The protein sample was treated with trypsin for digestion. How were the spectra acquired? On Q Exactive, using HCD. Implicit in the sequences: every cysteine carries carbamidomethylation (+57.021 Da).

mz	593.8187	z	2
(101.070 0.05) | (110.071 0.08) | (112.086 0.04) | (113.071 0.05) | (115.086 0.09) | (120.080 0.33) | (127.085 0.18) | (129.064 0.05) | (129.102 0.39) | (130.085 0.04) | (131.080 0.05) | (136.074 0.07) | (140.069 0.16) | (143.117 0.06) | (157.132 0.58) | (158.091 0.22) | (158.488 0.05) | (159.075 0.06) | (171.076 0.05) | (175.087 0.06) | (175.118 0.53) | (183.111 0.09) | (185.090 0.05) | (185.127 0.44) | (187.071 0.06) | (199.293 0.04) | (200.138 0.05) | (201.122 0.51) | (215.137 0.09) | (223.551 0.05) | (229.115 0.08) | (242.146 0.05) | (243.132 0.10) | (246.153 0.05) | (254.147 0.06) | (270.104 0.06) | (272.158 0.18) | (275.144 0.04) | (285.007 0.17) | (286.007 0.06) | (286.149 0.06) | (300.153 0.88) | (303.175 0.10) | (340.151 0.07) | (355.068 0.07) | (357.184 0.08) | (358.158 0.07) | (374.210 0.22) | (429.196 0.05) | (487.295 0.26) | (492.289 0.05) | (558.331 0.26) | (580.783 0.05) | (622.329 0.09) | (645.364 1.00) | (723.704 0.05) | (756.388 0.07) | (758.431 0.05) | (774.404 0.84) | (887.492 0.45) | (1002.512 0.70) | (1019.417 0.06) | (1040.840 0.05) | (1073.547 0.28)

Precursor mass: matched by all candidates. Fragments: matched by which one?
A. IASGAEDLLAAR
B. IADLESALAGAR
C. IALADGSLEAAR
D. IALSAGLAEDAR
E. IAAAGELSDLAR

Option B: IADLESALAGAR. How many b and y ions does each candidate match? 6 for A, 13 for B, 5 for C, 5 for D and 5 for E.

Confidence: high, 90%
Fragment assignments:
y7	645.36
b3	300.15
y8	774.40
y10	1002.51
a2	157.13
y1	175.12
internal DL-CO	201.12
y9	887.49
b2	185.13
y11	1073.55
y5	487.30
y6	558.33
y1-NH3	158.09
y4	374.21
a3	272.16
internal LE	243.13
y3	303.18
internal LE-CO	215.14
internal DL	229.12
y4-NH3	357.18
y8-H2O	756.39
internal DLE	358.16
y3-NH3	286.15
internal AD	187.07
internal SA	159.08
internal AG-CO	101.07
internal SA-CO	131.08
y2	246.15
internal ADLE	429.20
internal LAG	242.15
internal AG	129.06
immonium R-NH3	112.09